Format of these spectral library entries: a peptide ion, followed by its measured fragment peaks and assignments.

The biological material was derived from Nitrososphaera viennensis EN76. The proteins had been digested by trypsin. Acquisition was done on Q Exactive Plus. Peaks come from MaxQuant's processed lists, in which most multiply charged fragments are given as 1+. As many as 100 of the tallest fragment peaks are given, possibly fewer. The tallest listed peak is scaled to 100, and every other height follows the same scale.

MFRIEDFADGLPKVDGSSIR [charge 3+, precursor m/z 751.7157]
175.1187 5 y1
226.1550 22 internal PK
251.1211 2 a2
325.2226 3 internal PKV
435.2152 1 b3
519.2888 15 y5
591.7681 2 b10²⁺
634.3148 19 y6
677.3465 2 b5
733.3829 32 y7
792.3720 12 b6
810.4176 1 b14²⁺
861.4811 14 y8
939.4375 5 b7
941.5036 2 y9-NH3
958.5315 100 y9
1010.4709 3 b8
1125.5042 20 b9
1128.6392 10 y11
1182.5259 36 b10
1267.6174 20 a11
1295.6079 34 b11
1461.7679 3 y14
1501.8193 1
2253.1309 38 prec
Confidence: 0.99

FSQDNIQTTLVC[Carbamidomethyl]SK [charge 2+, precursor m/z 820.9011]
120.0810 44 imm F
129.1024 8 y1-H2O
130.0864 3 y1-NH3
141.1022 5
147.1126 11 y1
162.0907 3
169.0972 9
175.1188 2
181.0603 2
187.1434 5 internal TL-CO
189.1022 2
198.0874 3 internal SQ-H2O
200.1385 2 internal NI-CO
207.1129 16 a2
209.1036 10
215.1396 3 internal TL
216.0975 9 internal SQ
216.1334 4 y2-H2O
217.0983 9 b2-H2O
222.1241 1
226.0820 2
227.0652 5
228.1345 3 internal NI
230.0773 5 internal DN
234.1233 2
234.1445 24 y2
235.1083 8 b2
240.1343 17
242.1494 2 internal IQ
244.0925 12 internal QD
248.0690 2 internal C[Carbamidomethyl]S
268.1640 3
311.2079 9
331.1232 12 internal SQD
339.2020 7
341.1083 9
343.1606 4 internal DNI
343.1966 4 internal IQT
345.1546 11 b3-H2O
358.1367 4 internal QDN
363.1651 3 b3
376.1648 2 y3-H2O
377.1472 3 y3-NH3
394.1748 100 y3
426.1982 6
427.2172 1
428.1406 3
444.2453 2 internal IQTT
445.1661 4 internal SQDN
454.1919 6
458.3052 1
460.1813 4 b4-H2O
471.2277 2
471.2948 4
478.1922 9 b4
493.2437 45 y4
526.2857 2
530.1884 3
541.2255 5
543.3154 2
547.2137 7
555.2736 5
557.1998 5
558.2521 6
574.2245 2 b5-H2O
575.2109 14 b5-NH3
592.2368 8 b5
606.3282 20 y5
643.2781 2
651.3555 2
660.3011 9
670.2868 2
677.3271 2 a6
686.4259 3
687.3093 2 b6-H2O
688.2996 9 b6-NH3
700.8908 2
705.3231 10 b6
707.3761 31 y6
784.9368 4
790.4042 2
801.4432 7
808.4234 50 y7
816.3525 2 b7-NH3
901.4482 2
918.4787 7 y8-H2O
919.4546 35 y8-NH3
936.4811 78 y8
986.5603 24
1049.5668 26 y9
1085.6387 10
1086.6271 4
1163.6179 20 y10
1184.6268 11
1214.6703 6
1278.6377 33 y11
1301.7111 25
1388.6805 7 y12-H2O
1622.8936 6
1639.9044 72
Confidence: 0.99

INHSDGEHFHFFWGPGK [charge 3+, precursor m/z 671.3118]
147.1129 34 y1
183.1109 9
185.1651 47
199.1803 33
201.1247 7
211.1081 6 b2-NH3
213.1594 12
223.6201 7
228.1346 10 b2
231.1158 12
246.1806 13
257.1413 6
279.7346 6
283.1762 10 y3-H2O
285.1343 10
301.1866 48 y3
322.0880 6
344.2002 16
347.1829 11 b3-H2O
350.0707 6
358.2071 58 y4
360.4286 6
361.0277 9
365.1917 12 b3
458.2618 9
558.3205 25
568.3433 7
642.3574 100
642.8271 10
691.3555 27 y6
753.3142 15 b7
810.3135 8
824.3754 19 y14²⁺
838.4272 19 y7
870.9446 14
886.4453 32
975.4848 14 y8
1115.6432 8
1648.7261 29
1829.0435 8
Confidence: 0.99